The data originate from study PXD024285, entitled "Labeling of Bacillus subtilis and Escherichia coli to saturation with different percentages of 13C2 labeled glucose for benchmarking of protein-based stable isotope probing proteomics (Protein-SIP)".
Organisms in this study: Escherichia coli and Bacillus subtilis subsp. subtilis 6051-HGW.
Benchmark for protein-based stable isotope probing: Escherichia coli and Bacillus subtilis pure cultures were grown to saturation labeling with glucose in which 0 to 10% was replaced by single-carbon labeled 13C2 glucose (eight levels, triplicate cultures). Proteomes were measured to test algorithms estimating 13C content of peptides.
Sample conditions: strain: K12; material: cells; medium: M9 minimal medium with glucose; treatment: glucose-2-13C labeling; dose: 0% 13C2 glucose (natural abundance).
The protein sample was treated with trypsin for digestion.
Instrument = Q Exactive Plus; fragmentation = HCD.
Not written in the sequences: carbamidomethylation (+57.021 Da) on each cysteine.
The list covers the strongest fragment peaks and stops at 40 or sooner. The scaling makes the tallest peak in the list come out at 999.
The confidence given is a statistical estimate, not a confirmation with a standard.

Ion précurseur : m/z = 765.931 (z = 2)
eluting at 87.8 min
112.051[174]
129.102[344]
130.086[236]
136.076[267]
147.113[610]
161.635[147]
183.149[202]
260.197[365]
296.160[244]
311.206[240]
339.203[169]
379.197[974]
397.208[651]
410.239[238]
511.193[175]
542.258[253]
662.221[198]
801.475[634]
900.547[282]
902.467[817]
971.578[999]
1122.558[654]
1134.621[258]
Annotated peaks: 147.113 is y1 +K, 260.197 is y2 +I, 801.475 is y7, 900.547 is y8 +V, 971.578 is y9 +A, 296.160 is b3 +(pyro)-QAL, 397.208 is b4 +T, 129.102 is y1-H2O, 130.086 is y1-NH3, 379.197 is b4-H2O, 542.258 is b5-H2O, 136.076 is immonium Y
Peptide call: (pyro)-QALTYAVNKDAIIK
Chance of being right: 99%
Modified residues: cyclisation to pyroglutamate on the N-terminus
Monoisotopic mass: 1529.8453 Da
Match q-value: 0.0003
Protein: Dipeptide-binding protein (dppA, P23847)
Position in protein: 311-324
Taxon: Escherichia coli
Measured neutral mass: 1529.847 Da
Residues the ladder does not order: Q1-L3, N8-I12